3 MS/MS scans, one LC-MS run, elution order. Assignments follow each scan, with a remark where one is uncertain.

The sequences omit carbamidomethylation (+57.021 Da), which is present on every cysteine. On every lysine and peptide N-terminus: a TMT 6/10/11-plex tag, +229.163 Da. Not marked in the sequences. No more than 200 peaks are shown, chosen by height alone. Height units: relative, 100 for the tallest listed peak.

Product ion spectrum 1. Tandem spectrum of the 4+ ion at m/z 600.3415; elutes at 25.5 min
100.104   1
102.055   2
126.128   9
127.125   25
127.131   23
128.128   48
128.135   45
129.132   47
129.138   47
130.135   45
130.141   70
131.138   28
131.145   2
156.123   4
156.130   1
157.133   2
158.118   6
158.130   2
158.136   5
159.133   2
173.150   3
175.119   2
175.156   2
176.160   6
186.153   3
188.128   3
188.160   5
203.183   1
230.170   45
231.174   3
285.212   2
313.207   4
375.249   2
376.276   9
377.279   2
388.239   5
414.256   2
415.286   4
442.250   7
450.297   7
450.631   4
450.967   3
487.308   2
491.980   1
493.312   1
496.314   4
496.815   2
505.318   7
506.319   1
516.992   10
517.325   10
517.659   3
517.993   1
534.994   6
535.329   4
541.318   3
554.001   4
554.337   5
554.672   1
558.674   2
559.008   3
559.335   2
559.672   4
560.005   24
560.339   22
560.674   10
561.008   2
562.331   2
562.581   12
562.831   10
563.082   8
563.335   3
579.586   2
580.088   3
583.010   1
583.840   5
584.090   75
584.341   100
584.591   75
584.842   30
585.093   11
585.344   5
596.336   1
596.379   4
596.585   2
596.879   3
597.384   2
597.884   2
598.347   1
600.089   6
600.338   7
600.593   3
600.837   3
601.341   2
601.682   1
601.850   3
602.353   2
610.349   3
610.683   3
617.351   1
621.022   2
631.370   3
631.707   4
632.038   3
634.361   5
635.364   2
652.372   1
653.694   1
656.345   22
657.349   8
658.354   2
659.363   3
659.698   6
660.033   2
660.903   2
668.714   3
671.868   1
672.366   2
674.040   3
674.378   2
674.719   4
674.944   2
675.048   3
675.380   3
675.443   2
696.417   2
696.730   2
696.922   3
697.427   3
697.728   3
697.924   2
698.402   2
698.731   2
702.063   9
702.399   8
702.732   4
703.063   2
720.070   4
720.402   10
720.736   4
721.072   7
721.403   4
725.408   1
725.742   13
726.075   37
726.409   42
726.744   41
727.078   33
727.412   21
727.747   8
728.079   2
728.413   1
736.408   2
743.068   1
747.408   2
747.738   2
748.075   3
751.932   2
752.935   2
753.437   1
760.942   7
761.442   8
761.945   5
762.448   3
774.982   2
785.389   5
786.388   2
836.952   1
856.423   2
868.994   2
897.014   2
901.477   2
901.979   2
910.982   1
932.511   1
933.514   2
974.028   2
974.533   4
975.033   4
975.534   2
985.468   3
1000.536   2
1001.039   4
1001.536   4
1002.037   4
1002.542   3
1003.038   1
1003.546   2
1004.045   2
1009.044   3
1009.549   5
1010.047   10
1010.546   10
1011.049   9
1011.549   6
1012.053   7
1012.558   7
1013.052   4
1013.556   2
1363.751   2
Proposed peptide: M[Oxidation]EVDEAEKKEEK via the M+1 peak (confidence 90%)
Chemical formula: C92[13C]16H181N19[15N]4O34S
Taxon: Mus musculus
Matched peaks: immonium E = 102.055; reporter ion = 126.128; reporter ion = 127.125; reporter ion = 127.131; reporter ion = 128.128; reporter ion = 128.135; reporter ion = 129.132; reporter ion = 129.138; reporter ion = 130.135; reporter ion = 130.141; reporter ion = 131.138; reporter ion = 131.145; tag ion = 230.170; tag ion M+1 = 231.174; y1+ = 376.276; y1+ M+1 = 377.279; b2-CH4SO+ = 442.250; y5+++ = 450.297; y5+++ M+1 = 450.631; y5+++ M+2 = 450.967; y2-H2O+ = 487.308; y6+++ = 493.312; y4++ = 496.314; y4++ M+1 = 496.815; y2+ = 505.318; y2+ M+1 = 506.319; y7+++ = 516.992; y7+++ M+1 = 517.325; y7+++ M+2 = 517.659; y7+++ M+3 = 517.993; b3-CH4SO+ = 541.318; y8+++ = 560.005; y8+++ M+1 = 560.339; y8+++ M+2 = 560.674; y8+++ M+3 = 561.008; precursor-CH4SO++++ = 584.090; precursor-CH4SO++++ M+1 = 584.341; precursor-CH4SO++++ M+2 = 584.591; precursor-CH4SO++++ M+3 = 584.842; y9+++ = 598.347; precursor++++ = 600.089; precursor++++ M+1 = 600.338; precursor++++ M+2 = 600.593; y10+++ = 631.370; y10+++ M+1 = 631.707; y10+++ M+2 = 632.038; y3+ = 634.361; y3+ M+1 = 635.364; b4-CH4SO+ = 656.345; b4-CH4SO+ M+1 = 657.349; b4-CH4SO+ M+2 = 658.354; y5++ = 674.944; y5++ M+1 = 675.443; y7++ = 774.982; b5-CH4SO+ = 785.389; b5-CH4SO+ M+1 = 786.388; b6-CH4SO+ = 856.423; y9++ = 897.014; b7-CH4SO+ = 985.468

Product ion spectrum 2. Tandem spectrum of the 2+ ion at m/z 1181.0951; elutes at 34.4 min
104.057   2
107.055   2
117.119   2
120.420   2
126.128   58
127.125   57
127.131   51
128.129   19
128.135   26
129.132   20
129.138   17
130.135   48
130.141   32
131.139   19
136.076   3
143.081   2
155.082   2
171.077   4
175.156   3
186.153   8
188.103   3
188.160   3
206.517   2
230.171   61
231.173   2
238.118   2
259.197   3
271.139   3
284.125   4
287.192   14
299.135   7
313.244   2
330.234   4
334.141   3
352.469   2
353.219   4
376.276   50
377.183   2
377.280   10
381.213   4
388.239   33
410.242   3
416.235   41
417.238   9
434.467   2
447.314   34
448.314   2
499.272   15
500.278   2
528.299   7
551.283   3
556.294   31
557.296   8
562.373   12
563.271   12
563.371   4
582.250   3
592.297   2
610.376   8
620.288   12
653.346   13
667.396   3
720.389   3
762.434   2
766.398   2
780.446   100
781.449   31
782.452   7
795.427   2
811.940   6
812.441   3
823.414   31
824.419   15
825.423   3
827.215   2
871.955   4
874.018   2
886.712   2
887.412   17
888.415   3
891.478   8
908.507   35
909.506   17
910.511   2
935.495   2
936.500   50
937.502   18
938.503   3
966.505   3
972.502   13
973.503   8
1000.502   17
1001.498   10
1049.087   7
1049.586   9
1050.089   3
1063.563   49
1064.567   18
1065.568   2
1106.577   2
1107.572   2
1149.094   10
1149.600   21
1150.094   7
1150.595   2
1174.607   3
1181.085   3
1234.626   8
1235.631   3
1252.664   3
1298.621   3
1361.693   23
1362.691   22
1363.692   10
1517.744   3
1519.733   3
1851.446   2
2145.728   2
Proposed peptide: GEM[Oxidation]GPP[Oxidation]GIP[Oxidation]GQPGEP[Oxidation]GYAK (confidence 70%)
Matched peaks: reporter ion = 126.128; reporter ion = 127.125; reporter ion = 127.131; reporter ion = 128.129; reporter ion = 128.135; reporter ion = 129.132; reporter ion = 129.138; reporter ion = 130.135; reporter ion = 130.141; reporter ion = 131.139; immonium Y = 136.076; int(P[Oxidation]G-CO) = 143.081; int(GP) = 155.082; int(P[Oxidation]G) = 171.077; tag ion = 230.171; tag ion M+1 = 231.173; a1+ = 259.197; int(PGE) = 284.125; b1+ = 287.192; int(P[Oxidation]GQ) = 299.135; int(P[Oxidation]GY) = 334.141; y1+ = 376.276; y1+ M+1 = 377.280; int(PP[Oxidation]GI) = 381.213; a2+ = 388.239; b2+ = 416.235; b2+ M+1 = 417.238; y2+ = 447.314; y2+ M+1 = 448.314; b3-CH4SO+ = 499.272; b3-CH4SO+ M+1 = 500.278; int(PP[Oxidation]GIP[Oxidation]G) = 551.283; b4-CH4SO+ = 556.294; b4-CH4SO+ M+1 = 557.296; b3+ = 563.271; int(P[Oxidation]GQPGE) = 582.250; a4+ = 592.297; y3+ = 610.376; b4+ = 620.288; b5-CH4SO+ = 653.346; y4+ = 667.396; y13++ = 766.398; y5+ = 780.446; y5+ M+1 = 781.449; y5+ M+2 = 782.452; b7-CH4SO+ = 823.414; b7-CH4SO+ M+1 = 824.419; b7-CH4SO+ M+2 = 825.423; b7+ = 887.412; b7+ M+1 = 888.415; y6-H2O+ = 891.478; b8-CH4SO+ = 936.500; b8-CH4SO+ M+1 = 937.502; b8-CH4SO+ M+2 = 938.503; y7+ = 966.505; a8+ = 972.502; a8+ M+1 = 973.503; b8+ = 1000.502; b8+ M+1 = 1001.498; y8+ = 1063.563; y8+ M+1 = 1064.567; y8+ M+2 = 1065.568; precursor-CH4SO++ = 1149.094; precursor-CH4SO++ M+1 = 1149.600; precursor-CH4SO++ M+2 = 1150.094; precursor-CH4SO++ M+3 = 1150.595; b11-CH4SO+ = 1234.626; b11-CH4SO+ M+1 = 1235.631; b11+ = 1298.621; y11+ = 1361.693; y11+ M+1 = 1362.691; y11+ M+2 = 1363.692; b14-CH4SO+ = 1517.744

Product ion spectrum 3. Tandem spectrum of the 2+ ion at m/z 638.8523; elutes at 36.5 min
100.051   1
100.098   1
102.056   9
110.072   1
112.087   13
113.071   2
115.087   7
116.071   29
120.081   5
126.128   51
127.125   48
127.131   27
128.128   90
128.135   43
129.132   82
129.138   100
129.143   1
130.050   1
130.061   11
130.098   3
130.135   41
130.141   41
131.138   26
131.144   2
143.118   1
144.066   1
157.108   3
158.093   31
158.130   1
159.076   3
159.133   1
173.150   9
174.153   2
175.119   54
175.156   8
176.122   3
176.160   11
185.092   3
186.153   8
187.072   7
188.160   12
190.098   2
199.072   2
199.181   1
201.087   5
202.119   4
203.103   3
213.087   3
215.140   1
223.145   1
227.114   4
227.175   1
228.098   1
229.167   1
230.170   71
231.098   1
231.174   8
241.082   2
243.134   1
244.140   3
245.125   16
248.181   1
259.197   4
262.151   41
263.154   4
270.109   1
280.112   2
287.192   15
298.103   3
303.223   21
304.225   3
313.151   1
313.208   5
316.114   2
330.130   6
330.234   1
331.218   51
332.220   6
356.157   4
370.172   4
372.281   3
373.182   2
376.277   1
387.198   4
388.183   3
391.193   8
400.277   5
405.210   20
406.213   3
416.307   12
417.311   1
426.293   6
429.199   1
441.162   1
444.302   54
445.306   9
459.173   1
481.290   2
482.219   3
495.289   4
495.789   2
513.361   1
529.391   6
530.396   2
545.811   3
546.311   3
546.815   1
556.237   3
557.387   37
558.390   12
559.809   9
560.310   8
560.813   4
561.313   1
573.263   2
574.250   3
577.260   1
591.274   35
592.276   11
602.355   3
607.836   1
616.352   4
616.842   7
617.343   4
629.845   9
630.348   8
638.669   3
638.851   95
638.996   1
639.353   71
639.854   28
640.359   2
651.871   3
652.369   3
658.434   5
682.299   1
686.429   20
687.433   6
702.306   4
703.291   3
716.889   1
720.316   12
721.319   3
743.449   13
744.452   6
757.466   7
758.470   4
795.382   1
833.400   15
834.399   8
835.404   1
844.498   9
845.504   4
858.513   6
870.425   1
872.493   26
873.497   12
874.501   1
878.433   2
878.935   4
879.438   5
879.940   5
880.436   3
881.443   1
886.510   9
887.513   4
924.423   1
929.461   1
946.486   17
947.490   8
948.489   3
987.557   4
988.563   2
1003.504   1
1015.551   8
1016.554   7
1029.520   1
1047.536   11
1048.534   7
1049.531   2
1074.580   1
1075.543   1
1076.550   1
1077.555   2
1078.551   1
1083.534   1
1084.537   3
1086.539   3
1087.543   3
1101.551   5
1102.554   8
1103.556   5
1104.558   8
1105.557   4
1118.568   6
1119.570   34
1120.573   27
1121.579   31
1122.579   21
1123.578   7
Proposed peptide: TLLEGEE[Methyl]SR (confidence 75%); TLLEGE[Methyl]ESR (confidence 15%)
Taxon: Homo sapiens
Matched peaks (first sequence): immonium E = 102.056; immonium R-NH3 = 112.087; reporter ion = 126.128; reporter ion = 127.125; reporter ion = 127.131; reporter ion = 128.128; reporter ion = 128.135; reporter ion = 129.132; reporter ion = 129.138; reporter ion = 129.143; reporter ion = 130.135; reporter ion = 130.141; reporter ion = 131.138; reporter ion = 131.144; y1-H2O+ = 157.108; y1-NH3+ = 158.093; int(EG-CO) = 159.076; y1+ = 175.119; y1+ M+1 = 176.122; int(EG) = 187.072; int(LL-CO) = 199.181; int(E[Methyl]S-CO) = 203.103; int(E[Methyl]S-H2O) = 213.087; int(LE-CO) = 215.140; int(LL) = 227.175; tag ion = 230.170; int(E[Methyl]S) = 231.098; tag ion M+1 = 231.174; int(LE) = 243.134; y2-H2O+ = 244.140; y2-NH3+ = 245.125; y2+ = 262.151; y2+ M+1 = 263.154; int(EGE-H2O) = 298.103; a1+ = 303.223; a1+ M+1 = 304.225; int(EGE) = 316.114; int(GEE[Methyl]) = 330.130; b1+ = 331.218; b1+ M+1 = 332.220; y3-H2O+ = 387.198; y3-NH3+ = 388.183; y3+ = 405.210; y3+ M+1 = 406.213; a2+ = 416.307; a2+ M+1 = 417.311; b2-H2O+ = 426.293; int(LEGE) = 429.199; b2+ = 444.302; b2+ M+1 = 445.306; int(EGEE[Methyl]) = 459.173; a3+ = 529.391; a3+ M+1 = 530.396; b3+ = 557.387; b3+ M+1 = 558.390; y5-H2O+ = 573.263; y5-NH3+ = 574.250; y5+ = 591.274; y5+ M+1 = 592.276; precursor-H2O++ = 629.845; precursor-H2O++ M+1 = 630.348; precursor++ = 638.851; precursor++ M+1 = 639.353; precursor++ M+2 = 639.854; precursor++ M+3 = 640.359; a4+ = 658.434; b4+ = 686.429; b4+ M+1 = 687.433; y6-H2O+ = 702.306; y6-NH3+ = 703.291; y6+ = 720.316; y6+ M+1 = 721.319; b5+ = 743.449; b5+ M+1 = 744.452; y7+ = 833.400; y7+ M+1 = 834.399; y7+ M+2 = 835.404; a6+ = 844.498; a6+ M+1 = 845.504; b6+ = 872.493; b6+ M+1 = 873.497; b6+ M+2 = 874.501; y8-NH3+ = 929.461; y8+ = 946.486; y8+ M+1 = 947.490; y8+ M+2 = 948.489; a7+ = 987.557; a7+ M+1 = 988.563; b7+ = 1015.551; b7+ M+1 = 1016.554

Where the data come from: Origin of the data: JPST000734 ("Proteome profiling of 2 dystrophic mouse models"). The sample derives from Mus musculus. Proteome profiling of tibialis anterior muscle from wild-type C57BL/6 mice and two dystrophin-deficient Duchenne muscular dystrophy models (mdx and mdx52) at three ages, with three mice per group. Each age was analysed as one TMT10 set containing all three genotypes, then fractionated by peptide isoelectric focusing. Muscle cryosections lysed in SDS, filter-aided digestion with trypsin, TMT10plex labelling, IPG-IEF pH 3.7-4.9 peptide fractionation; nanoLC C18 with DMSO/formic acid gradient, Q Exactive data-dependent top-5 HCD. Sample details: strain: C57BL/6 background; material: tibialis anterior muscle; health: mixed: healthy and Duchenne muscular dystrophy models; time: 16 weeks of age; multiplexed genotypes: wild type, mdx, mdx52 (3 mice each); fraction: IEF fraction 48. The digest was prepared with trypsin. The fragmentation method was HCD, and the measurements were made on Q Exactive.